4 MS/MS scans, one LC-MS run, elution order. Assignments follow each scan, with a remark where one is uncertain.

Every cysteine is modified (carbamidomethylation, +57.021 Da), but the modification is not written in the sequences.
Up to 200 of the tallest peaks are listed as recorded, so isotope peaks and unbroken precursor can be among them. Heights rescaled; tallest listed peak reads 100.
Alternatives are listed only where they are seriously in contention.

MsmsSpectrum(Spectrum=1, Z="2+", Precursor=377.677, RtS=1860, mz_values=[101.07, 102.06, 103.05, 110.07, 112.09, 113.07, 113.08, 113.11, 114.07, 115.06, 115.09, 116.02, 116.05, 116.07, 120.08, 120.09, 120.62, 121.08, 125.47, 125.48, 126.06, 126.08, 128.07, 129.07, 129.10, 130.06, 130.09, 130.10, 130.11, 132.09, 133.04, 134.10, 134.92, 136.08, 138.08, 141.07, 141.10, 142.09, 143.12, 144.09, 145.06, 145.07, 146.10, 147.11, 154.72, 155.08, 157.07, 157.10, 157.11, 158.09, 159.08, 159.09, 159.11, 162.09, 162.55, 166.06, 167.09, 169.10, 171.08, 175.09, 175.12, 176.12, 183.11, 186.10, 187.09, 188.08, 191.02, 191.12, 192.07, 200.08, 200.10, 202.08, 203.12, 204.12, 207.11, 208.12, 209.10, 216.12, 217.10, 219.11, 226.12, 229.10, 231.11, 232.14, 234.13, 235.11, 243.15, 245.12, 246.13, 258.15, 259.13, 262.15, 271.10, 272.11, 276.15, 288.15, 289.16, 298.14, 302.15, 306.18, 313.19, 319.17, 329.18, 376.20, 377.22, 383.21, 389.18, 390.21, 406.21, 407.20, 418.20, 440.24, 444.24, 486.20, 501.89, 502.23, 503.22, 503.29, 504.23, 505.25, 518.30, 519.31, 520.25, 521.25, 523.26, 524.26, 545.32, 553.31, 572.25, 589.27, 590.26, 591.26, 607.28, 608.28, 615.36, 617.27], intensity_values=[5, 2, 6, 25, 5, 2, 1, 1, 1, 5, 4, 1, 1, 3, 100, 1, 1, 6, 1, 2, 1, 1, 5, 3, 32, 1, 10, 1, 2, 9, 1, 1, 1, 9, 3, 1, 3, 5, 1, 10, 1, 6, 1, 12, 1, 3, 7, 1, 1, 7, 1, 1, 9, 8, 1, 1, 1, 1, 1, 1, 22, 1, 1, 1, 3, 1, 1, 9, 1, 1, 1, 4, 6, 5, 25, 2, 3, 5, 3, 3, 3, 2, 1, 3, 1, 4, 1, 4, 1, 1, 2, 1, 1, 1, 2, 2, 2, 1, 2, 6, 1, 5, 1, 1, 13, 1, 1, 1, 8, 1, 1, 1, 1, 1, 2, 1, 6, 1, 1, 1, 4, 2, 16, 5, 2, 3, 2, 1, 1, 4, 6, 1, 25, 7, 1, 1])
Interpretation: FSNSGSR
ID confidence: 0.99
Modifications: none
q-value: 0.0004
Source protein: Phospholipase A2, membrane associated (PLA2G2A, P14555)
Position in protein: 88-94
Protein's organism: Homo sapiens
Residues whose order the peaks leave open: none
Fragment assignments: Imm-F 120.08; a2 207.11; y6 607.28; y1 175.12; y5 520.25; y4 406.21; y6 M+1 608.28; y1-NH3 158.09; Imm-F M+1 121.08; y5-NH3 503.22; y6-NH3 590.26; y5 M+1 521.25; Imm-R-NH3 112.09; y3 319.17; y6-H2O 589.27; int. SN 202.08; b2 235.11; y2-NH3 245.12; y3-NH3 302.15; a2 M+1 208.12; int. SG 145.06; y2 262.15; y1 M+1 176.12; y4-NH3 389.18; y6-NH3 M+1 591.26; y2-NH3 M+1 246.13; y5-NH3 M+1 504.23; y1-H2O 157.11

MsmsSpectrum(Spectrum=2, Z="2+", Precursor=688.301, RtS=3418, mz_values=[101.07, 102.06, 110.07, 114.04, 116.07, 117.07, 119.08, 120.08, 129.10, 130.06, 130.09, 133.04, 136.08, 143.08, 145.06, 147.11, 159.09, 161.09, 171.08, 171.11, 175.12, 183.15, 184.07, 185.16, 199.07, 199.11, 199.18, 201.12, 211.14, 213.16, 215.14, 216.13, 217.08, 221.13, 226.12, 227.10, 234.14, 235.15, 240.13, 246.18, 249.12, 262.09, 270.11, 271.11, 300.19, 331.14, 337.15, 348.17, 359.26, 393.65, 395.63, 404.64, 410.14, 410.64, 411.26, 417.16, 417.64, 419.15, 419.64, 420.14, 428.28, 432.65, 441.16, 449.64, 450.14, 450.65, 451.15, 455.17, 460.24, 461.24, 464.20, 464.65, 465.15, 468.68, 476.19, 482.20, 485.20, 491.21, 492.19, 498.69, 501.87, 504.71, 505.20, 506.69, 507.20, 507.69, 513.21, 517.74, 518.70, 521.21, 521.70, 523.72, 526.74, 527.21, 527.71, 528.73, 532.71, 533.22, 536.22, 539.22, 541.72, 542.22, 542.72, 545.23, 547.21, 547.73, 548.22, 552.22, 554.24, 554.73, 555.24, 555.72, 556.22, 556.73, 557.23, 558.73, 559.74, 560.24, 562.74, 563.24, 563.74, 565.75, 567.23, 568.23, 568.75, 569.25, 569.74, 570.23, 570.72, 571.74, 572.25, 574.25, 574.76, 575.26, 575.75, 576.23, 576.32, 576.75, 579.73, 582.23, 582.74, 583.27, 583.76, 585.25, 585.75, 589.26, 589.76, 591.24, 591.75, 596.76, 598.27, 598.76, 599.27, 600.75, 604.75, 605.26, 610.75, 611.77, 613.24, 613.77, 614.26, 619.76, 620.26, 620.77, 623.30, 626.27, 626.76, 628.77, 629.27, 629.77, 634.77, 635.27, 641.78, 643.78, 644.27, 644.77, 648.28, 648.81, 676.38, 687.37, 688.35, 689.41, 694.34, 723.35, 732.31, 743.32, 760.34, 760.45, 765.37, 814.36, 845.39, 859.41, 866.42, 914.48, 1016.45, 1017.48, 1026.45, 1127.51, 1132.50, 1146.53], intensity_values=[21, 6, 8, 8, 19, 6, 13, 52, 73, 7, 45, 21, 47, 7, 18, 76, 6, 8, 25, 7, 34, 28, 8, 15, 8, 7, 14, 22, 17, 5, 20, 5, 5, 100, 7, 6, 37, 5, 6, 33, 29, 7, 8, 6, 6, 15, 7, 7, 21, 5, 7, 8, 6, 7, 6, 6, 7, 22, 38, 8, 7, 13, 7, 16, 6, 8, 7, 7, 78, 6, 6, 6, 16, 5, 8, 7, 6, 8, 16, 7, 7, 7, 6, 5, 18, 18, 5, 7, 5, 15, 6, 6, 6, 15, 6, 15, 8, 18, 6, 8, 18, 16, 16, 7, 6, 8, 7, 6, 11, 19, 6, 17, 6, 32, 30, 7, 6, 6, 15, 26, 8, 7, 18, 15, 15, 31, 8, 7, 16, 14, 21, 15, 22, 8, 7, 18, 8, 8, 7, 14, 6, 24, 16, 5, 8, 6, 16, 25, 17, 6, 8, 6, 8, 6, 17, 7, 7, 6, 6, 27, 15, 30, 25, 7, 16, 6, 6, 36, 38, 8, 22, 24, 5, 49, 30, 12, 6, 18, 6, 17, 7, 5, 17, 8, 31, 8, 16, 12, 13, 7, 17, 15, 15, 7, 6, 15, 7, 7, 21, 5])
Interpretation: unknown

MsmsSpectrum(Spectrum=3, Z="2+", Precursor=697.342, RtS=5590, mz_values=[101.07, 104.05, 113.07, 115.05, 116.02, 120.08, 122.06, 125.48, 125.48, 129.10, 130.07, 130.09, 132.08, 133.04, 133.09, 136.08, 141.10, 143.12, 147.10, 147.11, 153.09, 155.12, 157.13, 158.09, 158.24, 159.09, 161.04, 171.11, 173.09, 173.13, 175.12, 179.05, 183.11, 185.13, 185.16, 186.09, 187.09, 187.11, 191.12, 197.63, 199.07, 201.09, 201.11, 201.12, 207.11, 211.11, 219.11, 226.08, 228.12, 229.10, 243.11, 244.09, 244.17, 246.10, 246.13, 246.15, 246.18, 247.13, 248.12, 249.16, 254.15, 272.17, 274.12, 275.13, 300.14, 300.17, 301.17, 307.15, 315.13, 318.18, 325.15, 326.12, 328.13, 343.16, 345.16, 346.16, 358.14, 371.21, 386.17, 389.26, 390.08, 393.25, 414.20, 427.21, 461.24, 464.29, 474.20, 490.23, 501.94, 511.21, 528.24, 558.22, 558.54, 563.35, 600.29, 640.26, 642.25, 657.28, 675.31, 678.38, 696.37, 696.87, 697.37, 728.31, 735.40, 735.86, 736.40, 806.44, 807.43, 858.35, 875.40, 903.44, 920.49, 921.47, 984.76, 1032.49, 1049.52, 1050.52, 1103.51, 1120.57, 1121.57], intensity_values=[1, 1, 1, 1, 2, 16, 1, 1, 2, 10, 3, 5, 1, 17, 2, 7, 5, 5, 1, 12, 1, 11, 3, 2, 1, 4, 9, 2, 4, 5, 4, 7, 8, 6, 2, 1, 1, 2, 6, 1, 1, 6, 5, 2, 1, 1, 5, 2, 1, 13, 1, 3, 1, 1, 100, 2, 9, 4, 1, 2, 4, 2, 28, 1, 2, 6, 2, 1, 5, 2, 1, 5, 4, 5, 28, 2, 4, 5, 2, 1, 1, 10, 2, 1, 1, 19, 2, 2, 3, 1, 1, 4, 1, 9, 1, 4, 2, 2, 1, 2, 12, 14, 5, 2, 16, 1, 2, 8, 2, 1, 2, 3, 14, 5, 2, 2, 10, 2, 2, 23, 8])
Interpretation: CLAENAGDVAFVK
ID confidence: 0.99
Modifications: only the fixed ones
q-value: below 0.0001
Source protein: Lactotransferrin (LTF, P02788)
Position in protein: 553-565
Protein's organism: Homo sapiens
Residues whose order the peaks leave open: C1-L2
Fragment assignments: a2 246.13; b3 345.16; b2 274.12; y11 1120.57; y4 464.29; a1 133.04; Imm-F 120.08; y7 735.40; y9 920.49; y1 147.11; y3 393.25; y1-H2O 129.10; y10 1049.52; y2 246.18; y5 563.35; y8 806.44; y11 M+1 1121.57; int. LA 185.13; int. AF-CO 191.12; int. AE 201.09; y1-NH3 130.09; int. AF 219.11; int. AEN 315.13; int. AGDV 343.16; int. VA-CO 143.12; int. NAGD 358.14; int. AE-CO 173.09; int. EN 244.09; int. LA-CO 157.13; y7 M+1 736.40; int. VA 171.11; y10 M+1 1050.52; b4 474.20; int. VAF 318.18; b6-NH3 642.25; y6 678.38; int. EN-H2O 226.08; b3 M+1 346.16; int. NA-CO 158.09; int. AENA 386.17; int. NA 186.09; int. NAG 243.11; b2 M+1 275.13

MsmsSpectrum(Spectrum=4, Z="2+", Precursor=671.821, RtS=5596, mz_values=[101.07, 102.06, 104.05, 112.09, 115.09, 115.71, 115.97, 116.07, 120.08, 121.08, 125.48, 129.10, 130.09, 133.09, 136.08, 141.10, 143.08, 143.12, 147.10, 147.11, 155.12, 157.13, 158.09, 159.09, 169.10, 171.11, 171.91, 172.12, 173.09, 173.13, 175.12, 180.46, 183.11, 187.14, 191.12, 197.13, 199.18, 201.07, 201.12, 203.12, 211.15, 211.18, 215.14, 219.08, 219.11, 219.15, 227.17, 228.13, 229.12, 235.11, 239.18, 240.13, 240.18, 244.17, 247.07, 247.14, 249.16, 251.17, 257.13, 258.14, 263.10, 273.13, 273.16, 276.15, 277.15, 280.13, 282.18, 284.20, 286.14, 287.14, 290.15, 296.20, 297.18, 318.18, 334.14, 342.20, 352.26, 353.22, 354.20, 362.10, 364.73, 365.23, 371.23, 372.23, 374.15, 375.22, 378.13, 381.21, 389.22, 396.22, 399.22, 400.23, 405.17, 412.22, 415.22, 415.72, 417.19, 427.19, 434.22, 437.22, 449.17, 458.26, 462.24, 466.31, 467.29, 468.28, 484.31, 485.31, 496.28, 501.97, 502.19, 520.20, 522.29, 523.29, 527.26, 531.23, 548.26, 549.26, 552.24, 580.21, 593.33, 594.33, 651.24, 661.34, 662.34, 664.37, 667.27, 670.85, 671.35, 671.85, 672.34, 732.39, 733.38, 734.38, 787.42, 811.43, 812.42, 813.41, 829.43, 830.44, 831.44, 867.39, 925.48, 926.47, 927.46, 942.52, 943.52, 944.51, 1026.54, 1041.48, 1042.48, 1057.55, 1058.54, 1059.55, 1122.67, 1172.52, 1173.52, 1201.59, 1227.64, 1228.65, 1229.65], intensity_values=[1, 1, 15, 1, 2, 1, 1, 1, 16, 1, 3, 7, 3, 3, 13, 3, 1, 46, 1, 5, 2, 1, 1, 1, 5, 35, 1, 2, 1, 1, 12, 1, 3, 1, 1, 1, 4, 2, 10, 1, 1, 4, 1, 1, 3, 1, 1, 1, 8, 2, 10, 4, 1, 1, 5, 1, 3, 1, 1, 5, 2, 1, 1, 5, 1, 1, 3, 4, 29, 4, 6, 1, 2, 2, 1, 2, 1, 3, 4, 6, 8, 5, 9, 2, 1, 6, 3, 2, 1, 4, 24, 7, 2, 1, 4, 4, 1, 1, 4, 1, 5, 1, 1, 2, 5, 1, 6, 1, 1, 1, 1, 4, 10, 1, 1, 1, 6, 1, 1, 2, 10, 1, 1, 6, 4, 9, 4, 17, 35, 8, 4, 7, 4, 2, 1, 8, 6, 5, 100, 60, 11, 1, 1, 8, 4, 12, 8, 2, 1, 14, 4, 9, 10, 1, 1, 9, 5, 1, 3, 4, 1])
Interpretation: AVMDDFAAFVEK
ID confidence: 0.99
Modifications: none
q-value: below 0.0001
Source protein: Albumin (ALB, P02768)
Position in protein: 570-581
Protein's organism: Homo sapiens
Residues whose order the peaks leave open: A1-V2
Fragment assignments: a2 143.12; b2 171.11; Imm-F 120.08; Imm-M 104.05; y9 1041.48; y4 522.29; y5 593.33; y6 664.37; y10 1172.52; y7 811.43; y8 926.47; y1-H2O 129.10; y3 375.22; int. MDD 362.10; int. FAA 290.15; y1 147.11; y2-H2O 258.14; y2 276.15; int. DDFA 449.17; y10 M+1 1173.52; y9 M+1 1042.48; int. DDF 378.13; y1-NH3 130.09; b2 M+1 172.12; int. AFV 318.18; int. DFAA 405.17; int. AAFV 389.22; int. DFA 334.14; Imm-E 102.06; Imm-F M+1 121.08; y5 M+1 594.33; y4 M+1 523.29
Probably mixed in: IGLDLPALNMQR [z=2] - y1 175.12; b3 284.20; b4 399.22; y3 434.22; y4 548.26; y5 661.34; y6 732.39; y7 829.43; y8 942.52

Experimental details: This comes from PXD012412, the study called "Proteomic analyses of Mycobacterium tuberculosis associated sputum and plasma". Species in the dataset: Mycobacterium tuberculosis and Homo sapiens. Proteins digested by filter-aided sample preparation (FASP) with trypsin; shotgun LC-MS/MS on an Ultimate 3000 nano-LC coupled to a Q Exactive mass spectrometer, data-dependent acquisition. Conditions of this sample: extract: FASP tryptic digest. Digestion enzyme: trypsin. Data were collected with HCD fragmentation on Q Exactive.